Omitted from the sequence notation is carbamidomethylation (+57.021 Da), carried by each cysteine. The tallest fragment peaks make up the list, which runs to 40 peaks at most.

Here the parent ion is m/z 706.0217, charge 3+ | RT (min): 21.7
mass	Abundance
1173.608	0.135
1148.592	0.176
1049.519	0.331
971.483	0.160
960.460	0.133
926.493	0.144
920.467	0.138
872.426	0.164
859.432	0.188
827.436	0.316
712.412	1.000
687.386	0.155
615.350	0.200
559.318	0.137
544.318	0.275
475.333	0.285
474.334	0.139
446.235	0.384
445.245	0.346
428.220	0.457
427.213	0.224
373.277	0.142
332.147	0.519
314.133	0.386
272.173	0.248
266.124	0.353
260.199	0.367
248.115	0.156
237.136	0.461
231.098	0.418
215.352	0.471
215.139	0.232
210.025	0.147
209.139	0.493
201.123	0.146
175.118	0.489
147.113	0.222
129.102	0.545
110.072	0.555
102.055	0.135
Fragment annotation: 175.118 (y1+), 445.245 (y4+), 544.318 (y5+), 712.412 (y7+), 827.436 (y8+), 926.493 (y9+), 615.350 (b7+), 960.460 (b10+), 971.483 (b20++), 428.220 (y4-NH3+), 102.055 (immonium E)
Suggested sequence: LKGAASSEESTEVDPAVAQAR (confidence 90%)
Chemical formula: C87H146N26O35 | Monoisotopic mass: 2115.0444 Da | Explained intensity: 31% | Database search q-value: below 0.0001 | From protein: Uncharacterized protein Rv1324 (Rv1324, P9WG61) | Protein positions: 157-177 | Precursor neutral mass: 2115.043 Da | Order taken from the database: L1-S7, E8-S10, T11-E12, P15-A16, A18-A20

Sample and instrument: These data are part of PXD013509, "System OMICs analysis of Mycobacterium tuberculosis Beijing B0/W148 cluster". This sample is of Mycobacterium tuberculosis origin. Experimental condition: material: cells; medium: Middlebrook 7H9 with OADC; extract: whole-cell lysate, in-gel trypsin digest. The digest was prepared with trypsin. Instrument of acquisition: Q Exactive.